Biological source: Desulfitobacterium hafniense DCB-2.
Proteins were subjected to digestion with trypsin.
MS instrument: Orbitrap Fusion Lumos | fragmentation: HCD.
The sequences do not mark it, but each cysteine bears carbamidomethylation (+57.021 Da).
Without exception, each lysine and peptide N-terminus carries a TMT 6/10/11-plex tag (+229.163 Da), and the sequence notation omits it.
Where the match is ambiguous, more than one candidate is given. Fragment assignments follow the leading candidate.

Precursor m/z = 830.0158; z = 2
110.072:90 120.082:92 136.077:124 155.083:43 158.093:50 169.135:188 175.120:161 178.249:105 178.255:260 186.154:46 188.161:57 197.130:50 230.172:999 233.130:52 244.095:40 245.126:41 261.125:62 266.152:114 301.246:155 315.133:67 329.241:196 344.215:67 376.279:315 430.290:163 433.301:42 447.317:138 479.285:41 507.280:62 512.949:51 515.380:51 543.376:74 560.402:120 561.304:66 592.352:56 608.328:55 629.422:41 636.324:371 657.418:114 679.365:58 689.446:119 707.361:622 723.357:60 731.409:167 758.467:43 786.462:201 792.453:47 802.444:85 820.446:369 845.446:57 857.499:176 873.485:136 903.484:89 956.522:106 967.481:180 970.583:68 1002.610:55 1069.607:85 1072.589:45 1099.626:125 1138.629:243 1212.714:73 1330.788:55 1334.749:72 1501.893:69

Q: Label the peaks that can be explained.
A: 376.279 = y1+ +K; 447.317 = y2+ +A; 560.402 = y3+ +I; 689.446 = y4+ +E; 1002.610 = y7+ +EAI; 1330.788 = y10+ +TIN; 329.241 = b1+ +V; 430.290 = b2+ +T; 543.376 = b3+ +I; 657.418 = b4+ +N; 786.462 = b5+ +E; 857.499 = b6+ +A; 970.583 = b7+ +I; 1099.626 = b8+ +E; 1212.714 = b9+ +I; 301.246 = a1+; 515.380 = a3+; 629.422 = a4+; 758.467 = a5+; 315.133 = internal NEA; 230.172 = cleaved tag

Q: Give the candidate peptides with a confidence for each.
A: {"VTINEAIEIAK": 0.99}

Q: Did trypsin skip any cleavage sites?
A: No missed cleavages.

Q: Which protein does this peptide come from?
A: Transcription antitermination protein NusB (nusB, B8FQ61), residues 102 to 112.

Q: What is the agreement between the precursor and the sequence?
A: Against the calculated m/z of 830.0083, the error is +9.1 ppm.